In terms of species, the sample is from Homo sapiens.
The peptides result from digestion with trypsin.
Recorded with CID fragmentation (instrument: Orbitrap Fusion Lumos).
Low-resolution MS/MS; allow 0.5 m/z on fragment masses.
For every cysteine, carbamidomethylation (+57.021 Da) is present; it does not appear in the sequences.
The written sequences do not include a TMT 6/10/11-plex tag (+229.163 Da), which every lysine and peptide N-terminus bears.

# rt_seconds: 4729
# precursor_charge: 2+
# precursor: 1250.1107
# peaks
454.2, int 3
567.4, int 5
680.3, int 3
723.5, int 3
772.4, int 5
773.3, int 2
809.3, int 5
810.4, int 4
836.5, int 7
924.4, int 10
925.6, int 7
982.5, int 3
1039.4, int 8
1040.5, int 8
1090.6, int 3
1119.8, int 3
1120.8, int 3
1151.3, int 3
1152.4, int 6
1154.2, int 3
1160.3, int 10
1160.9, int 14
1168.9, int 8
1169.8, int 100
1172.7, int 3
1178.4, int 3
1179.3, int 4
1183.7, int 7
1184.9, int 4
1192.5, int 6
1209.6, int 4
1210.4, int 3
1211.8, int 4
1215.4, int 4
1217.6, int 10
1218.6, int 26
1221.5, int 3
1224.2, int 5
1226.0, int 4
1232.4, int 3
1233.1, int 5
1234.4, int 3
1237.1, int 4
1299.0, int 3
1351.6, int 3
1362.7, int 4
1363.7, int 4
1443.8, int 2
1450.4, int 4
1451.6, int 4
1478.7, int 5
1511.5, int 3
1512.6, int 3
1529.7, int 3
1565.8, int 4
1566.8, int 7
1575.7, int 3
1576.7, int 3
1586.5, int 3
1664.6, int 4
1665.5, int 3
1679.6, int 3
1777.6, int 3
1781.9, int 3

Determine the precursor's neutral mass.
Taking the proton mass 1.00728 off the m/z and then multiplying by 2 gives 2498.207 Da.

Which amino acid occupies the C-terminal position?
Lysine (K).

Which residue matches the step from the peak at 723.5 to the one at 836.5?
A residue mass of 113.1, that of leucine or isoleucine (L/I), matches the observed gap of 113.0.

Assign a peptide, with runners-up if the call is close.
SHILEDDENS(ph)VDISM(ox)LK, probability 0.99

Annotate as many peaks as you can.
* 723.5 = y4
* 836.5 = y5 +I
* 1217.6 = y8 +S(ph)VD
* 1575.7 = y11 +DEN
* 454.2 = b2 +SH
* 567.4 = b3 +I
* 680.3 = b4 +L
* 809.3 = b5 +E
* 924.4 = b6 +D
* 1039.4 = b7 +D
* 1119.8 = y8-H3PO4
* 1362.7 = y10-H3PO4
* 1443.8 = y10-NH3
* 1351.6 = b10-H3PO4
* 1565.8 = b12-H3PO4
* 810.4 = b5 13C
* 925.6 = b6 13C
* 1120.8 = y8-H3PO4 13C
* 1363.7 = y10-H3PO4 13C
* 1576.7 = y11 13C

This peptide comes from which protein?
WD repeat and HMG-box DNA-binding protein 1 (WDHD1, O75717), residues 374 to 390.

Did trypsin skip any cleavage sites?
No missed sites.

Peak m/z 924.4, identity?
The signal at m/z 924.4 corresponds to b6, namely the first 6 residues (SHILED), charge 1+.